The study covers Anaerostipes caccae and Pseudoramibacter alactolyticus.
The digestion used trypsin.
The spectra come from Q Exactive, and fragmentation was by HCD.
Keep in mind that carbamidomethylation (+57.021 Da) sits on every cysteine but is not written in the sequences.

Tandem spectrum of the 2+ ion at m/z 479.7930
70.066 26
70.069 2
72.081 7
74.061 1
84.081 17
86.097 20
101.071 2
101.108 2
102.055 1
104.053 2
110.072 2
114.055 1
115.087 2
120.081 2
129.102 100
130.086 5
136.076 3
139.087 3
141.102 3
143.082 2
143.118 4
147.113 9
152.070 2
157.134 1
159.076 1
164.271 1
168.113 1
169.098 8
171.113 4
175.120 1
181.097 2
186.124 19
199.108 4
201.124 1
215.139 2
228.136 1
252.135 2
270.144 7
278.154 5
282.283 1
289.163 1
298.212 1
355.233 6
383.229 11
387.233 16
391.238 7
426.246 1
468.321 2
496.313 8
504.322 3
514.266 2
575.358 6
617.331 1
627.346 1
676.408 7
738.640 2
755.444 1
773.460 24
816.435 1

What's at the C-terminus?
Lysine, written K.

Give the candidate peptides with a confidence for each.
{"GKPTAIIMK": 0.99}

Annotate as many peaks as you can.
y1-H2O+ (129.102); Imm-P (70.066); y7+ (773.460); Imm-L/I (86.097); b2+ (186.124); Imm-K-NH3 (84.081); y7++ (387.233); int PTAI (383.229); y1+ (147.113); b2-NH3+ (169.098); int PTAII (496.313); y6+ (676.408); int PTA (270.144); y3+ (391.238); y5+ (575.358); y1-NH3+ (130.086); y2+ (278.154); int PT (199.108); int PT-CO (171.113); y4+ (504.322); int PTA-H2O (252.135); int PT-H2O (181.097); Imm-M (104.053); Imm-K (101.108); b2-H2O+ (168.113); int AII (298.212); y7-H2O+ (755.444); b5++ (228.136); Imm-T (74.061)

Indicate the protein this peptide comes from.
Transketolase, thiamine diphosphate binding domain protein (ANACAC_01052, B0MBN1, Anaerostipes caccae), residues 227 to 235.

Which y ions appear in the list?
y1, y2, y3, y4, y5, y6 and y7.